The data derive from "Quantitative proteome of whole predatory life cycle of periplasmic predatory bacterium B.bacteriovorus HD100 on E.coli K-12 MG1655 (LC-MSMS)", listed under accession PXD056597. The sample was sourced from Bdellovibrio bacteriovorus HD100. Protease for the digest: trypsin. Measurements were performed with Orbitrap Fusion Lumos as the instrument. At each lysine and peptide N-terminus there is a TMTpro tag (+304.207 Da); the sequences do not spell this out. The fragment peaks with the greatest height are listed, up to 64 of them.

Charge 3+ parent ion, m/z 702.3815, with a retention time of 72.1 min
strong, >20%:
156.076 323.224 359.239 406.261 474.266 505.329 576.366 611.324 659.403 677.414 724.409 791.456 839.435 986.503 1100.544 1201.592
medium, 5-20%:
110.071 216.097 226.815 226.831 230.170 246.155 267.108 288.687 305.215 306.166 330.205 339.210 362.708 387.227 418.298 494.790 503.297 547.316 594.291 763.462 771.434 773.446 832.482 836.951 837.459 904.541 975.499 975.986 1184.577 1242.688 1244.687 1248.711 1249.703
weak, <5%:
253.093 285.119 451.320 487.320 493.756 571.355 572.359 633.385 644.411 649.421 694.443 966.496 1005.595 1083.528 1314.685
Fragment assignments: 246.16 y2 | 359.24 y3 | 474.27 y4 | 611.32 y5 | 306.17 y5^2 | 724.41 y6 | 362.71 y6^2 | 839.44 y7 | 986.50 y8 | 493.76 y8^2 | 1100.54 y9 | 1201.59 y10 | 1314.69 y11 | 406.26 b1 | 505.33 b2 | 576.37 b3 | 677.41 b4 | 791.46 b5 | 904.54 b6 | 1005.60 b7 | 1083.53 y9-NH3 | 1184.58 y10-NH3 | 487.32 b2-H2O | 659.40 b4-H2O | 773.45 b5-H2O | 649.42 a4 | 763.46 a5 | 216.10 int(TN) | 253.09 int(HD) | 110.07 imm(H) | 305.22 tag ion
Assignment: TVATNITNFDIHDIAR (firm, 99%)
Elemental formula: C86[13C]7H150N24[15N]2O29
Calculated mass: 2104.1238 Da
Matched intensity: 72%
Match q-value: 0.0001
Neutral mass: 2104.123 Da
Order not shown by the fragments: A15-R16